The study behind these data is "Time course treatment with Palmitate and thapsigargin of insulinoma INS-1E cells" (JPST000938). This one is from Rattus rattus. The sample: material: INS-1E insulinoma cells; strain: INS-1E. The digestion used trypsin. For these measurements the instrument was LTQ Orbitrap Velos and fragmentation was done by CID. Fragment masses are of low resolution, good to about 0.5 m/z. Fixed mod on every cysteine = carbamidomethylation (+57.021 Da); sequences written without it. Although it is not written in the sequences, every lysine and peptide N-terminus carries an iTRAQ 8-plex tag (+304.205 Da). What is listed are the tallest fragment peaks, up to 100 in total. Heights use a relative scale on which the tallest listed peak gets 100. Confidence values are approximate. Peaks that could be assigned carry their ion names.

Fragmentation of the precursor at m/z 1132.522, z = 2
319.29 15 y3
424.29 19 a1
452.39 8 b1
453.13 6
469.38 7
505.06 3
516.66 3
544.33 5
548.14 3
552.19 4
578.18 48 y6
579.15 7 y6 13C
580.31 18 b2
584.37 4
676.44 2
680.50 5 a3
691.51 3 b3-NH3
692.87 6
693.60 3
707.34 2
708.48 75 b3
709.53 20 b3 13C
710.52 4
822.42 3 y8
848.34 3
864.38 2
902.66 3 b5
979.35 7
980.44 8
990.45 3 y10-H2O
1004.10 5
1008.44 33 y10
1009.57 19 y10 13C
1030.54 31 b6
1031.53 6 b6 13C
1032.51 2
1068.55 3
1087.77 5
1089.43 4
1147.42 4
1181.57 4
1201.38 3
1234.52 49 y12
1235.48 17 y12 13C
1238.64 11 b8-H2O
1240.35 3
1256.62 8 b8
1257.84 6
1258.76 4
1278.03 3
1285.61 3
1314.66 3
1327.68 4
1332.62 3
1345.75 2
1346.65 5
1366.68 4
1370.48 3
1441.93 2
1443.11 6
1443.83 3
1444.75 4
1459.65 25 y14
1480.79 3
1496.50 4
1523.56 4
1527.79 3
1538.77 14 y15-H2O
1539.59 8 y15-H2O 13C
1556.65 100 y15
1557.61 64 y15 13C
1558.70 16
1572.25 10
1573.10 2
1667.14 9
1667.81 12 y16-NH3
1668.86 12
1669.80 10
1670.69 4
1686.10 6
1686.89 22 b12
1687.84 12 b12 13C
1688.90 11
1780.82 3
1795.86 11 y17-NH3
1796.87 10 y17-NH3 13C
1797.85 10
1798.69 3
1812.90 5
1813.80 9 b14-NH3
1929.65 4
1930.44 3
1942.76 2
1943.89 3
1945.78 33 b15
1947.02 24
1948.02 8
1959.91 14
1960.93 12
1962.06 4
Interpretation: FQQPPQPEGEEDGSDGSR
Confidence in the match: very high
Modified residues: only the fixed ones | Chemical formula: C87[13C]7H142N27[15N]O37 | Monoisotopic mass: 2263.0296 Da | Share of listed intensity explained: 67% | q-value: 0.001 | Source protein: tRNA (cytosine(34)-C(5))-methyltransferase (Nsun2, D4A3S8) | Precursor neutral mass: 2263.029 Da | Order not shown by the fragments: P7-E8, G9-E10, E11-D12, G13-D15, G16-R18